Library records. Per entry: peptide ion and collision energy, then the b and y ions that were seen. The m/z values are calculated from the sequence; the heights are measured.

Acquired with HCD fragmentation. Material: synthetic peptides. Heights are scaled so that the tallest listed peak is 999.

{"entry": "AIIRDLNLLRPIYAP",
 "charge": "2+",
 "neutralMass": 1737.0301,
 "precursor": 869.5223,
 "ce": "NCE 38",
 "mzs": [116.071, 185.128, 454.314, 569.341, 589.872, 796.468, 811.991, 829.493, 909.552, 1022.636, 1056.620, 1169.704, 1284.731],
 "intensities": [948, 999, 633, 508, 884, 664, 802, 495, 659, 452, 547, 703, 789],
 "label": ["y1", "b2", "b4", "b5", "b10^2+", "b7", "b14^2+", "y7", "b8", "b9", "y9", "y10", "y11"]}

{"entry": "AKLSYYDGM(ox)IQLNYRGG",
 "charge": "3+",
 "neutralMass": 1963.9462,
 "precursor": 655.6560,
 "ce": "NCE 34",
 "mzs": [133.061, 200.139, 289.162, 313.223, 400.255, 404.209, 421.208, 449.719, 452.225, 523.237, 563.319, 566.268, 579.779, 679.352, 726.382, 807.411, 841.409, 883.414, 898.430, 920.495, 1045.466, 1124.552, 1158.550, 1239.579, 1286.609],
 "intensities": [15, 175, 91, 77, 34, 10, 13, 27, 228, 29, 65, 674, 10, 999, 46, 648, 37, 10, 160, 210, 172, 14, 40, 12, 9],
 "label": ["y2", "b2", "y3", "b3", "b4", "y7^2+", "b7^2+", "b8^2+", "y4", "b9^2+", "b5", "y5", "b10^2+", "y6", "b6", "y7", "b7", "y15^2+", "b8", "y8", "b9", "y10", "b10", "y11", "b11"]}

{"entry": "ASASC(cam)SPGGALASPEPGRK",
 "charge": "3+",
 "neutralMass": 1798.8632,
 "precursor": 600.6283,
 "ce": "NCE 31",
 "mzs": [147.113, 159.076, 229.148, 230.114, 317.146, 342.195, 385.711, 421.230, 457.288, 477.176, 477.772, 570.312, 586.331, 618.838, 662.354, 683.383, 742.370, 770.416, 785.886, 821.404, 841.453, 864.920, 954.537, 959.425, 1139.617, 1236.670],
 "intensities": [108, 357, 51, 63, 139, 163, 115, 32, 459, 58, 31, 93, 47, 999, 776, 583, 679, 428, 489, 281, 289, 54, 108, 95, 43, 86],
 "label": ["y1", "b2", "y4^2+", "b3", "b4", "y6^2+", "y7^2+", "y8^2+", "y4", "b5", "y9^2+", "y12^2+", "y5", "y13^2+", "y14^2+", "y6", "y15^2+", "y7", "y16^2+", "y17^2+", "y8", "y18^2+", "y9", "b11", "y12", "y13"]}

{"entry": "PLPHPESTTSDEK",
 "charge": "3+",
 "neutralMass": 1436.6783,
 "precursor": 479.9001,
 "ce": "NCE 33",
 "mzs": [147.113, 211.144, 223.132, 276.155, 308.197, 336.179, 391.182, 430.219, 445.256, 478.214, 497.222, 524.259, 565.752, 579.262, 581.772, 614.278, 670.820, 680.310, 767.342, 859.431, 896.384, 993.437],
 "intensities": [256, 387, 31, 367, 24, 84, 41, 20, 286, 113, 382, 28, 352, 134, 23, 251, 114, 90, 349, 32, 165, 999],
 "label": ["y1", "b2", "b4^2+", "y2", "b3", "b6^2+", "y3", "b8^2+", "b4", "y4", "y9^2+", "b10^2+", "y10^2+", "y5", "b11^2+", "y11^2+", "y12^2+", "y6", "y7", "b8", "y8", "y9"]}